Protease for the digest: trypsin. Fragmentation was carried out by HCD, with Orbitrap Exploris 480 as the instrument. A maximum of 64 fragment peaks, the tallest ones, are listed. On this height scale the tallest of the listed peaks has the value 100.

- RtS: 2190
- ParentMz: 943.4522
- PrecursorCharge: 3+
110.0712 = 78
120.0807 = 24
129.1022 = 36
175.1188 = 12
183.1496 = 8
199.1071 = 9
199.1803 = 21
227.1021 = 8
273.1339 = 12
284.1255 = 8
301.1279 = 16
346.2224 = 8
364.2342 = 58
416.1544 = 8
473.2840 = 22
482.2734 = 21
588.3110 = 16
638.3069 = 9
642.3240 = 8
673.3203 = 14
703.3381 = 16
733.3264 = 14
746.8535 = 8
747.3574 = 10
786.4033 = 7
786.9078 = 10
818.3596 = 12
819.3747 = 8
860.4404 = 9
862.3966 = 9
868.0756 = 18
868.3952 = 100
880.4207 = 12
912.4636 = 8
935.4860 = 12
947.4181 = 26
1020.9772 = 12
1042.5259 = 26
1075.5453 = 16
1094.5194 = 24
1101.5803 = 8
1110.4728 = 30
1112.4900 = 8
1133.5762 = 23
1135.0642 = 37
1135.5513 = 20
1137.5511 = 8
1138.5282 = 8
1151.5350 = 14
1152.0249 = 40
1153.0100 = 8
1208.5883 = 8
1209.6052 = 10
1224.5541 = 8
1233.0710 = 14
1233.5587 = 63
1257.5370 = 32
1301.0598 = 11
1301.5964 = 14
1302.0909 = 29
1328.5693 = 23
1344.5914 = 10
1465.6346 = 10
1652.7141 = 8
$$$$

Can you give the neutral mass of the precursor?
It is 2827.335 Da, since (m/z − 1.00728) × 3 gives that value.

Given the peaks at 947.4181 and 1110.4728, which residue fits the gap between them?
The spacing of 163.0547 matches tyrosine (Y), whose residue mass is 163.0633.

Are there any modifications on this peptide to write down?
No.

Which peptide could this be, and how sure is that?
LIHYDFFKIGEHAFYEDDDLNAR (99%)

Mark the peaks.
y1	175.1188
y4	473.2840
y5	588.3110
y6	703.3381
y7	818.3596
y8	947.4181
y9	1110.4728
y10	1257.5370
y11	1328.5693
y12	1465.6346
y12++	733.3264
y19++	1151.5350
y20++	1233.0710
y21++	1301.5964
b3	364.2342
b5	642.3240
b13++	786.4033
y20-NH3++	1224.5541
b3-H2O	346.2224
b18-NH3++	1112.4900
a2	199.1803
int. HYD	416.1544
imm H	110.0712
imm F	120.0807
b13++ iso1	786.9078
y21++ iso1	1302.0909